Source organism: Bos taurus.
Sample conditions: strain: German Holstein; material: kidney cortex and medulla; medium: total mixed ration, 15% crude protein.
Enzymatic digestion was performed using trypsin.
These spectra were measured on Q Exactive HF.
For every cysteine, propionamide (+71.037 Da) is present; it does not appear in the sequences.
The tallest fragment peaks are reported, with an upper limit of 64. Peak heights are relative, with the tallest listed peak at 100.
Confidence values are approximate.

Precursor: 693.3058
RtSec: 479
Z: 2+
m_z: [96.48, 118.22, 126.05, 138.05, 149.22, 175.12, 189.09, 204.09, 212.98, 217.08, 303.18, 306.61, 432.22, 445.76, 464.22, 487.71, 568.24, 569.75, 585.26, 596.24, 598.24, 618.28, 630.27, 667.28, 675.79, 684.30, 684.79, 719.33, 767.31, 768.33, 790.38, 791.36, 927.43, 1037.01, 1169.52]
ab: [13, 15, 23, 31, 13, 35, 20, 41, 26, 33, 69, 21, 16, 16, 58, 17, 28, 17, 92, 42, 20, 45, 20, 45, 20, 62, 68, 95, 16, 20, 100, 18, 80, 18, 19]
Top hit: SEGGQHATGEEQR (confidence 99%)
Modified residues: none | Calculated monoisotopic mass: 1384.5967 Da | Mass error: +0.2 ppm | Cleavages seen: 8 of 12 | Precursor neutral mass: 1384.597 Da | Stretches of unproven order: S1-E2, G3-Q5, G9-E10
Peak identities: 790.38 is y7, 719.33 is y6, 585.26 is y11 2+, 927.43 is y8, 303.18 is y2, 684.79 is p-NH3 2+, 684.30 is p-H2O 2+, 464.22 is y8 2+, 618.28 is y5, 667.28 is b7, 596.24 is b6, 175.12 is y1, 217.08 is b2, 568.24 is a6, 189.09 is a2, 768.33 is b8, 1169.52 is y11, 432.22 is y3